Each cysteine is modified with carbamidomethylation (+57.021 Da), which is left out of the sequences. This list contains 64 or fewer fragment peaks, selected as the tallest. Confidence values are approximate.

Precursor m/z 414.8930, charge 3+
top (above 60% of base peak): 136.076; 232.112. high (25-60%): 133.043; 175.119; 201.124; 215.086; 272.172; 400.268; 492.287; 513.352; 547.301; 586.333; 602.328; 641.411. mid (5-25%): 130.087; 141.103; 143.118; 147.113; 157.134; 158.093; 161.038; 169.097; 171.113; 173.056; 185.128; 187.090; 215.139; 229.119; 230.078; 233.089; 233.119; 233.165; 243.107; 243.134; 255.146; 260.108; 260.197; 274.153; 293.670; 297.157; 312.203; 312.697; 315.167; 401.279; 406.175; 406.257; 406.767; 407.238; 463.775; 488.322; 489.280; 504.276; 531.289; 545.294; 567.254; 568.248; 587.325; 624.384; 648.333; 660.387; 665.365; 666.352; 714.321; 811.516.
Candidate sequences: {"CVGDGLQLKPR": "high"}
PTMs: only the fixed ones; Elemental formula: C52H91N17O16S; Precursor error: +1.7 ppm; Backbone bonds with an ion: 8 of 10; Protein: Proteasome subunit beta (A0A8R2ALR6); Location: 122-132; Stretches of unproven order: C1-V2, G5-L6
Identified fragments: 133.04 a1, 158.09 y1-NH3, 175.12 y1, 230.08 GDG internal, 232.11 a2, 255.15 y2-NH3, 260.11 b2, 272.17 y2, 312.70 y5-NH3²⁺, 400.27 y3, 463.78 y8²⁺, 492.29 y9²⁺, 513.35 y4, 624.38 y5-NH3, 641.41 y5, 811.52 y7

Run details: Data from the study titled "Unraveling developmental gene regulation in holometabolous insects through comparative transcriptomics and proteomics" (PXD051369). Sample: Bombyx mori. Sample details: material: whole animal; time: pupa, day 3 post-pupation; stage: pupa. Digestion was done with trypsin. Acquisition details: instrument Orbitrap Exploris 480, fragmentation HCD.